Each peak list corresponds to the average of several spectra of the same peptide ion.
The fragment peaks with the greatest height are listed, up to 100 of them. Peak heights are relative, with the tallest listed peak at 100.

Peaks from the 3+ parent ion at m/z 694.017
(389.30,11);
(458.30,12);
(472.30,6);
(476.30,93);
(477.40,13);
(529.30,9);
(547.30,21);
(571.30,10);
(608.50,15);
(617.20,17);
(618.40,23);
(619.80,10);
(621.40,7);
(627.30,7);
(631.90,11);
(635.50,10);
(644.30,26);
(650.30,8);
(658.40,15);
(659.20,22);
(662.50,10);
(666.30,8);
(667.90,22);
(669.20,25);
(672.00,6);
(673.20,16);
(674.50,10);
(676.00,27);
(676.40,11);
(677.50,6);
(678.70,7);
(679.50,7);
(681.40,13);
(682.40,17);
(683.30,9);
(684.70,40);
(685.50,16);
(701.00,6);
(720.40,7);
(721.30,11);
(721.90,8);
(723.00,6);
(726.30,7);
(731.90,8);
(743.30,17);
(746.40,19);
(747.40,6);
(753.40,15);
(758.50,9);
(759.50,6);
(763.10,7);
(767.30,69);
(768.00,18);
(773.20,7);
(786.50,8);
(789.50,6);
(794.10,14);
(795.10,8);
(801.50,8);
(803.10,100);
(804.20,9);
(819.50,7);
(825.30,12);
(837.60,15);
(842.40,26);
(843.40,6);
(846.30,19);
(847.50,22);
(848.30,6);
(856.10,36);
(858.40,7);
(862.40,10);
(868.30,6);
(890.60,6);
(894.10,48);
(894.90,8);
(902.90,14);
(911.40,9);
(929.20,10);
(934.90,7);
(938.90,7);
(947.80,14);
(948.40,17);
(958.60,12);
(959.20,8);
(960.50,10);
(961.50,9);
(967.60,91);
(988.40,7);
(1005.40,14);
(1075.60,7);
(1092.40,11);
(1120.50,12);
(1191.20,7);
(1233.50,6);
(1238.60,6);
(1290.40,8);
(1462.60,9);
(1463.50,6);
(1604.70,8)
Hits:
1. NANC[Carbamidomethyl]AIVVYDITQAASLEK [very high]
Mods: carbamidomethylation on C4; Bond coverage: 13 of 18; From protein: GTP-binding protein ypt5 (ypt5, P36586); Residues: 87-105; Order not fixed by the main ion series: N1-I6
Marked peaks:
* 389.30 = y3 +LEK
* 476.30 = y4 +S
* 547.30 = y5 +A
* 618.40 = y6 +A
* 746.40 = y7 +Q
* 847.50 = y8 +T
* 960.50 = y9 +I
* 1075.60 = y10 +D
* 1238.60 = y11 +Y
* 619.80 = y11²⁺
* 644.30 = b6
* 743.30 = b7 +V
* 842.40 = b8 +V
* 1005.40 = b9 +Y
* 1120.50 = b10 +D
* 1233.50 = b11 +I
* 667.90 = b12²⁺ +T
* 1462.60 = b13 +Q
* 731.90 = b13²⁺
* 767.30 = b14²⁺ +A
* 1604.70 = b15 +A
* 803.10 = b15²⁺
* 902.90 = b17²⁺ +SL
* 967.60 = b18²⁺ +E
* 458.30 = y4-H2O
* 627.30 = b6-NH3
* 726.30 = b7-NH3
* 608.50 = b11-H2O²⁺
* 758.50 = b14-H2O²⁺
* 794.10 = b15-H2O²⁺
* 837.60 = b16-H2O²⁺
* 894.10 = b17-H2O²⁺
* 958.60 = b18-H2O²⁺
* 529.30 = y5-H2O or y10-H2O²⁺
* 477.40 = y4+i
* 747.40 = y7+i
* 843.40 = b8+i
* 1463.50 = b13+i

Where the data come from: This one is from Schizosaccharomyces pombe. Precursor fragmentation: CID. Fragments were measured at unit resolution, so match them within 0.5 m/z.